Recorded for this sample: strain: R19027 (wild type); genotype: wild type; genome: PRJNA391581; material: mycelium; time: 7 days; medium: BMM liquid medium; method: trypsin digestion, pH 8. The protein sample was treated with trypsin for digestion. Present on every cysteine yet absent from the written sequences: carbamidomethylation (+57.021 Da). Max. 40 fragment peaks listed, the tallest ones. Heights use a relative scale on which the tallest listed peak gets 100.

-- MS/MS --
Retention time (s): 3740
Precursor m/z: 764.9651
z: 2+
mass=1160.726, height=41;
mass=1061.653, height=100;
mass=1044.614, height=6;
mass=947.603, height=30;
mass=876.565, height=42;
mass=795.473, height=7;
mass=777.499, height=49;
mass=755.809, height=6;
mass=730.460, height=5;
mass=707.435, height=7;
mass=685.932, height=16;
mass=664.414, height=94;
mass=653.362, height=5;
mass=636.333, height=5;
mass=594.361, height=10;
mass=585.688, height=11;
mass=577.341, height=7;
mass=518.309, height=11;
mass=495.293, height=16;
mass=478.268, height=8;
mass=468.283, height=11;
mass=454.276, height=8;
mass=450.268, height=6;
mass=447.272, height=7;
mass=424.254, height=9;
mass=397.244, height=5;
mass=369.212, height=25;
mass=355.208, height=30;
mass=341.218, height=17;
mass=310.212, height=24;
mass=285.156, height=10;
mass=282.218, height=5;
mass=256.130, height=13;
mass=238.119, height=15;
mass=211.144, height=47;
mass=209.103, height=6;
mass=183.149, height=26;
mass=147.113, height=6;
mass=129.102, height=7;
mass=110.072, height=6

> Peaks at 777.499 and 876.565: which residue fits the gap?
Here the gap is 99.066, a match for valine (V) with its residue mass of 99.068.

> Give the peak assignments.
y1 +K at 147.113, y3 +HA at 355.208, y4 +V at 454.276, y6 +PL at 664.414, y7 +I at 777.499, y8 +V at 876.565, y9 +A at 947.603, y10 +N at 1061.653, y11 +V at 1160.726, y13++ +PL at 685.932, b3 +ASP at 256.130, b4 +L at 369.212, b5 +V at 468.283, b7 +NA at 653.362, y1-H2O at 129.102, y10-NH3 at 1044.614, b3-H2O at 238.119, b5-H2O at 450.268, b7-NH3 at 636.333, a4 at 341.218, int. PL-CO at 183.149, int. HA at 209.103, int. PL at 211.144, int. VNA at 285.156, int. PLV at 310.212, int. SPLV at 397.244, int. PLVN at 424.254, int. PLVH at 447.272, int. PLVNA at 495.293, int. PLVHA at 518.309, int. PLVNAV at 594.361, H immonium at 110.072

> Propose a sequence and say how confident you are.
ASPLVNAVIPLVHAK
Reliability: secure, 99%

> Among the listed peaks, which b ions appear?
b3, b4, b5 and b7.